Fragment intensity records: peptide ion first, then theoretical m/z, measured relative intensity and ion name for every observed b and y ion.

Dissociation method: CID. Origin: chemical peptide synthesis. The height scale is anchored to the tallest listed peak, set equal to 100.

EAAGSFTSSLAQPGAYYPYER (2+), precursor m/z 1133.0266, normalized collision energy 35
1. 329.15	1 (b4)
2. 416.18	1 (b5)
3. 467.22	1 (y3)
4. 563.25	1 (b6)
5. 564.28	13 (y4)
6. 622.29	1 (y10^2)
7. 664.29	1 (b7)
8. 714.35	1 (y12^2)
9. 727.34	14 (y5)
10. 751.33	1 (b8)
11. 801.38	1 (y14^2)
12. 838.36	1 (b9)
13. 851.91	1 (y15^2)
14. 890.40	7 (y6)
15. 925.44	1 (y16^2)
16. 951.44	3 (b10)
17. 961.44	3 (y7)
18. 968.96	2 (y17^2)
19. 997.47	1 (y18^2)
20. 1018.46	3 (y8)
21. 1022.48	6 (b11)
22. 1032.99	2 (y19^2)
23. 1068.51	4 (y20^2)
24. 1115.52	100 (y9)
25. 1150.54	8 (b12)
26. 1243.57	20 (y10)
27. 1247.59	1 (b13)
28. 1304.61	1 (b14)
29. 1314.61	15 (y11)
30. 1375.65	3 (b15)
31. 1427.70	4 (y12)
32. 1514.73	3 (y13)
33. 1538.71	7 (b16)
34. 1601.76	3 (y14)
35. 1701.78	8 (b17)
36. 1702.81	4 (y15)
37. 1798.83	1 (b18)
38. 1849.88	1 (y16)
39. 1936.91	1 (y17)
40. 1961.89	1 (b19)

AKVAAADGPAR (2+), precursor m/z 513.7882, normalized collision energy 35
1. 175.12	10 (y1)
2. 200.14	40 (b2)
3. 221.14	1 (b5^2)
4. 246.16	3 (y2)
5. 258.13	8 (y5^2)
6. 293.65	2 (y6^2)
7. 299.21	35 (b3)
8. 314.18	1 (b7^2)
9. 329.17	3 (y7^2)
10. 342.69	7 (b8^2)
11. 343.21	3 (y3)
12. 364.69	3 (y8^2)
13. 370.24	22 (b4)
14. 391.21	4 (b9^2)
15. 400.23	91 (y4)
16. 414.22	12 (y9^2)
17. 426.73	9 (b10^2)
18. 441.28	27 (b5)
19. 586.29	47 (y6)
20. 627.35	46 (b7)
21. 657.33	57 (y7)
22. 684.37	7 (b8)
23. 728.37	100 (y8)
24. 781.42	1 (b9)
25. 827.44	84 (y9)
26. 852.46	10 (b10)

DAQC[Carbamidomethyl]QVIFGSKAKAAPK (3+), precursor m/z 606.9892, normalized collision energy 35
1. 187.07	3 (b2)
2. 244.17	2 (y2)
3. 293.19	1 (y6^2)
4. 315.13	3 (b3)
5. 315.20	3 (y3)
6. 357.24	1 (y7^2)
7. 386.24	1 (y4)
8. 400.75	1 (y8^2)
9. 429.26	5 (y9^2)
10. 475.16	3 (b4)
11. 502.80	10 (y10^2)
12. 514.33	1 (y5)
13. 559.34	11 (y11^2)
14. 585.37	5 (y6)
15. 617.80	1 (b11^2)
16. 653.32	1 (b12^2)
17. 672.90	24 (y13^2)
18. 702.29	3 (b6)
19. 713.47	1 (y7)
20. 717.36	1 (b13^2)
21. 752.88	100 (b14^2)
22. 752.92	100 (y14^2)
23. 788.40	3 (b15^2)
24. 800.50	1 (y8)
25. 815.37	2 (b7)
26. 816.95	38 (y15^2)
27. 836.93	3 (b16^2)
28. 852.47	1 (y16^2)
29. 857.52	12 (y9)
30. 962.44	1 (b8)
31. 1004.59	1 (y10)
32. 1019.46	1 (b9)
33. 1106.49	1 (b10)
34. 1117.67	1 (y11)
35. 1216.74	1 (y12)
36. 1305.63	1 (b12)

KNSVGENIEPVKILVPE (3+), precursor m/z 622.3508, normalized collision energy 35
1. 215.13	1 (b4^2)
2. 243.15	1 (b2)
3. 245.11	17 (y2)
4. 330.18	1 (b3)
5. 344.18	2 (y3)
6. 365.18	1 (b7^2)
7. 399.26	1 (y7^2)
8. 421.72	1 (b8^2)
9. 429.25	1 (b4)
10. 447.79	5 (y8^2)
11. 457.27	1 (y4)
12. 486.24	3 (b9^2)
13. 486.27	3 (b5)
14. 512.31	1 (y9^2)
15. 534.77	1 (b10^2)
16. 570.35	1 (y5)
17. 584.30	1 (b11^2)
18. 615.31	1 (b6)
19. 648.35	1 (b12^2)
20. 690.39	1 (y12^2)
21. 698.44	1 (y6)
22. 729.35	1 (b7)
23. 761.44	4 (b14^2)
24. 768.44	1 (y14^2)
25. 797.51	1 (y7)
26. 810.97	100 (b15^2)
27. 811.95	18 (y15^2)
28. 842.44	1 (b8)
29. 859.50	6 (b16^2)
30. 894.57	5 (y8)
31. 971.48	2 (b9)
32. 1023.61	1 (y9)
33. 1068.53	1 (b10)
34. 1167.60	1 (b11)
35. 1408.78	1 (b13)

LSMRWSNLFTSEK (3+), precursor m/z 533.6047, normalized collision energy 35
1. 182.10	1 (y3^2)
2. 201.12	10 (b2)
3. 232.62	1 (y4^2)
4. 276.16	2 (y2)
5. 306.16	8 (y5^2)
6. 332.16	2 (b3)
7. 337.68	2 (b5^2)
8. 362.70	3 (y6^2)
9. 363.19	9 (y3)
10. 381.19	4 (b6^2)
11. 438.21	24 (b7^2)
12. 463.23	5 (y8^2)
13. 464.24	42 (y4)
14. 488.26	9 (b4)
15. 494.76	27 (b8^2)
16. 556.27	2 (y9^2)
17. 568.29	9 (b9^2)
18. 611.30	78 (y5)
19. 618.81	3 (b10^2)
20. 634.33	12 (y10^2)
21. 662.33	3 (b11^2)
22. 674.34	3 (b5)
23. 699.85	100 (y11^2)
24. 724.39	16 (y6)
25. 726.85	7 (b12^2)
26. 743.36	65 (y12^2)
27. 761.38	6 (b6)
28. 838.43	7 (y7)
29. 875.42	13 (b7)
30. 925.46	1 (y8)
31. 988.50	5 (b8)
32. 1111.54	1 (y9)
33. 1135.57	1 (b9)
34. 1236.62	1 (b10)

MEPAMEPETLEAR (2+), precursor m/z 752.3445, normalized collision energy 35
1. 246.16	1 (y2)
2. 261.09	1 (b2)
3. 358.14	1 (b3)
4. 375.20	1 (y3)
5. 408.22	1 (y7^2)
6. 429.18	3 (b4)
7. 488.28	1 (y4)
8. 538.26	1 (y9^2)
9. 560.22	4 (b5)
10. 573.78	1 (y10^2)
11. 589.33	1 (y5)
12. 622.30	100 (y11^2)
13. 686.82	1 (y12^2)
14. 689.26	9 (b6)
15. 718.37	1 (y6)
16. 786.32	1 (b7)
17. 815.43	17 (y7)
18. 915.36	1 (b8)
19. 944.47	8 (y8)
20. 1016.41	1 (b9)
21. 1075.51	4 (y9)
22. 1129.49	1 (b10)
23. 1146.55	1 (y10)
24. 1243.60	5 (y11)
25. 1258.53	1 (b11)
26. 1329.57	1 (b12)
27. 1372.64	1 (y12)

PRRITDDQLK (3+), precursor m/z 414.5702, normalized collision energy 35
1. 147.11	13 (y1)
2. 205.63	2 (b3^2)
3. 252.14	1 (y4^2)
4. 254.16	1 (b2)
5. 260.20	3 (y2)
6. 262.18	1 (b4^2)
7. 309.66	1 (y5^2)
8. 312.70	2 (b5^2)
9. 370.21	65 (b6^2)
10. 388.26	17 (y3)
11. 416.72	1 (y7^2)
12. 427.73	88 (b7^2)
13. 491.76	100 (b8^2)
14. 494.77	1 (y8^2)
15. 503.28	12 (y4)
16. 523.35	5 (b4)
17. 548.30	98 (b9^2)
18. 618.31	3 (y5)
19. 624.39	1 (b5)
20. 719.36	3 (y6)
21. 739.42	1 (b6)
22. 832.44	1 (y7)
23. 854.45	1 (b7)
24. 982.51	1 (b8)

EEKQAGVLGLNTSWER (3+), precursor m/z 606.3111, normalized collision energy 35
1. 175.12	4 (y1)
2. 194.10	1 (b3^2)
3. 258.13	4 (b4^2)
4. 259.09	4 (b2)
5. 289.14	2 (y4^2)
6. 304.16	9 (y2)
7. 322.16	4 (b6^2)
8. 339.66	4 (y5^2)
9. 371.69	9 (b7^2)
10. 387.19	6 (b3)
11. 396.69	7 (y6^2)
12. 428.23	28 (b8^2)
13. 453.23	11 (y7^2)
14. 456.74	13 (b9^2)
15. 481.74	23 (y8^2)
16. 490.24	34 (y3)
17. 513.28	67 (b10^2)
18. 515.25	13 (b4)
19. 538.28	53 (y9^2)
20. 570.31	64 (b11^2)
21. 577.27	86 (y4)
22. 586.28	39 (b5)
23. 616.33	3 (y11^2)
24. 620.83	19 (b12^2)
25. 643.30	9 (b6)
26. 651.84	9 (y12^2)
27. 664.35	14 (b13^2)
28. 678.32	44 (y5)
29. 715.87	9 (y13^2)
30. 742.37	30 (b7)
31. 757.39	45 (b14^2)
32. 779.92	27 (y14^2)
33. 792.36	100 (y6)
34. 821.91	19 (b15^2)
35. 844.44	11 (y15^2)
36. 855.46	16 (b8)
37. 905.45	13 (y7)
38. 912.48	13 (b9)
39. 962.47	36 (y8)
40. 1025.56	4 (b10)
41. 1075.55	7 (y9)
42. 1139.61	1 (b11)
43. 1174.62	1 (y10)
44. 1231.64	1 (y11)